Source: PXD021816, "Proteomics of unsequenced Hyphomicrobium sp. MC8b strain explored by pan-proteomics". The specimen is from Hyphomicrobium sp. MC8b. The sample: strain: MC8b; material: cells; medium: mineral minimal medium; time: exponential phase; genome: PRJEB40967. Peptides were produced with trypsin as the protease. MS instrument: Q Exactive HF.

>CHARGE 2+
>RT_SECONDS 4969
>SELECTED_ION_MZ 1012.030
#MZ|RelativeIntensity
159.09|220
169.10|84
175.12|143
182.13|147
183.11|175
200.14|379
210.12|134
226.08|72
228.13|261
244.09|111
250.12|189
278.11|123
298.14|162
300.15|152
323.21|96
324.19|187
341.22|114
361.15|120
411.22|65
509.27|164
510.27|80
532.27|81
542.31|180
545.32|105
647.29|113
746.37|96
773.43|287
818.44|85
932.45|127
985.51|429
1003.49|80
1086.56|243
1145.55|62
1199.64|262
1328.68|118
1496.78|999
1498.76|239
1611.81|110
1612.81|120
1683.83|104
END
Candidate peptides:
- QVLADPAELTPDVEIWAR (confidence 0.99)
Modifications: none
Chemical formula: C91H143N23O29
Monoisotopic mass: 2022.0422 Da
Bond coverage: 11 of 17
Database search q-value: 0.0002
Neutral mass: 2022.045 Da
Residues the ladder does not order: Q1-V2, P6-A7, P11-D12, V13-E14, I15-A17
Matched peaks: 159.09 -> imm. W; 169.10 -> internal PA; 175.12 -> y1; 200.14 -> a2; 210.12 -> b2-18; 228.13 -> b2; 298.14 -> internal PAE; 300.15 -> internal LAD; 323.21 -> b3-18; 324.19 -> b3-17; 341.22 -> b3; 411.22 -> internal PAEL; 509.27 -> b5-18; 545.32 -> y4; 773.43 -> y6; 985.51 -> y8; 1086.56 -> y9; 1199.64 -> y10; 1328.68 -> y11; 1496.78 -> y13; 1611.81 -> y14; 1612.81 -> y14 iso1